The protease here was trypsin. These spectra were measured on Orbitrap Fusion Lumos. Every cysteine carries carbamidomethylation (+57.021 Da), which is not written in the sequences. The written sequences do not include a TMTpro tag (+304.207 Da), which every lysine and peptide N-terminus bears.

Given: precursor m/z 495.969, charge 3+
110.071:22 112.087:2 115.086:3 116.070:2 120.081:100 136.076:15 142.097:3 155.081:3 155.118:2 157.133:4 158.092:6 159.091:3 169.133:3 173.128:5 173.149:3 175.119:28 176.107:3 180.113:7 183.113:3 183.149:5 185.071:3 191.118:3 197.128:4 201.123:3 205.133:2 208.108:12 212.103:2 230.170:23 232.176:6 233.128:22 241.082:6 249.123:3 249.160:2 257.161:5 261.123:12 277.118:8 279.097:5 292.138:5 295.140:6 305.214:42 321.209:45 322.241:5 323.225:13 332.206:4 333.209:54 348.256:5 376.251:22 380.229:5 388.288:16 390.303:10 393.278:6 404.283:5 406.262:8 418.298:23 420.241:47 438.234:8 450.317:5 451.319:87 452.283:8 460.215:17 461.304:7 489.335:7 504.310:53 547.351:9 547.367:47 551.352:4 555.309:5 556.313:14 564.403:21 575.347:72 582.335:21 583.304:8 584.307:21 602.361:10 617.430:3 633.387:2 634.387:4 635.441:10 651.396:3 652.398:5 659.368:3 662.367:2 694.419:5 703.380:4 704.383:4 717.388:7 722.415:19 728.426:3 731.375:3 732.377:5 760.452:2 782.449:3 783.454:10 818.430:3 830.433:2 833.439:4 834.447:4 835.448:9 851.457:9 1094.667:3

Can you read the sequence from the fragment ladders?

The uncharged mass of the precursor at m/z 495.969 (3+) is 1484.885 Da.

y series from the C-terminal end, starting value H2O + H+ (19.018):
y1 451.319: +432.301 = K(+304.21)
y2 564.403: +113.084 = L/I
y3 635.441: +71.038 = A
Step from the last y ion to MH+: 850.45 = a gap, not read here

b series, N-terminal end first, starting from the mass of a proton (1.007):
b1 376.251: +375.244 = A with the terminal +304.21
b2 504.310: +128.059 = Q
b3 575.347: +71.037 = A
b4 722.415: +147.068 = F
b5 851.457: +129.042 = E
Gap from the last b ion to MH+ - H2O: 616.42 = a gap, not read here

Spectrum assigned to AQAFEAIK (calc. 1484.885 Da). Note that the steps do not separate L from I.

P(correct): 99%
Matched peaks: 120.08 F immonium; 451.32 y1+; 575.35 b3+; 504.31 b2+; 305.21 intact tag; 376.25 b1+; 564.40 y2+; 722.42 b4+; 635.44 y3+; 851.46 b5+; 547.35 a3+; 694.42 a4+; 348.26 a1+; 833.44 b5-H2O+; 617.43 y3-H2O+